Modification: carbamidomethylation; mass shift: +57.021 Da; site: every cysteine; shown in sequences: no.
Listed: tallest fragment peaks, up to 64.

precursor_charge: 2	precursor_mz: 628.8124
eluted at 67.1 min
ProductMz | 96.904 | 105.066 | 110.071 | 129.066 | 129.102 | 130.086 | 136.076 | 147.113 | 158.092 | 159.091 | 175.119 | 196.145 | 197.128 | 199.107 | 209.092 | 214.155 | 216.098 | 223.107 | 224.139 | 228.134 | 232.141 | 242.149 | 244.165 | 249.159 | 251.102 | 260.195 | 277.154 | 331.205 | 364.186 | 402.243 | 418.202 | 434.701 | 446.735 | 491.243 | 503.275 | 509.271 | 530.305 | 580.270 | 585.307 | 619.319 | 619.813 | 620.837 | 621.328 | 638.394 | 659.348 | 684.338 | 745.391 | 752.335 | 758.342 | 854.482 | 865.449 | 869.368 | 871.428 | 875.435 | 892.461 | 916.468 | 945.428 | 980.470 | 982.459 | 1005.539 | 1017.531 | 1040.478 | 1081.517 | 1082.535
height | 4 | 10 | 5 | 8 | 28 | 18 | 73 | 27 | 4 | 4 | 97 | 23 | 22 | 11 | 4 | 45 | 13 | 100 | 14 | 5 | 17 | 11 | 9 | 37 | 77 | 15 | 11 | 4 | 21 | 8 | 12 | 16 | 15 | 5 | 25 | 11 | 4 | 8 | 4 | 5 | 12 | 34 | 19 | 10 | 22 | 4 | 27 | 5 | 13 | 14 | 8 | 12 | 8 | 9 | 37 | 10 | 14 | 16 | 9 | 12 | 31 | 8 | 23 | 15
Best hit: EPASNVEQAVGR
ID confidence: 0.90
Alternatives: -
Calculated monoisotopic mass: 1255.6157 Da | Bond coverage: 6 of 11 | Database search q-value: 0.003 | Measured neutral mass: 1255.610 Da
Assigned peaks:
175.119: y1
659.348: y6
232.141: y2
619.813: prec-H2O^2
199.107: a2
580.270: b6-H2O
402.243: y4
209.092: b2-H2O
530.305: y5
158.092: y1-NH3
331.205: y3

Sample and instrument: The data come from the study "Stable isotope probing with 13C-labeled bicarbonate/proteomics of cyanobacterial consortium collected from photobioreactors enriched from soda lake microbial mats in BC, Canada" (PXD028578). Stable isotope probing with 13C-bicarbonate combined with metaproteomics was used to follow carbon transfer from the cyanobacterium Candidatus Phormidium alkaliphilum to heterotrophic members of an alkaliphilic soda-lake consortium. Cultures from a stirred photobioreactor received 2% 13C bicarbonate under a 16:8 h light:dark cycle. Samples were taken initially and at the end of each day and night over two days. The sample: organism: cyanobacterial consortium (Candidatus Phormidium alkaliphilum with heterotrophic bacteria); material: cell pellet; treatment: 13C-bicarbonate (2% 13C); setting: stirred photobioreactor, 16:8 h light:dark. Proteolytic enzyme: trypsin. How were the spectra acquired? On Q Exactive, using HCD.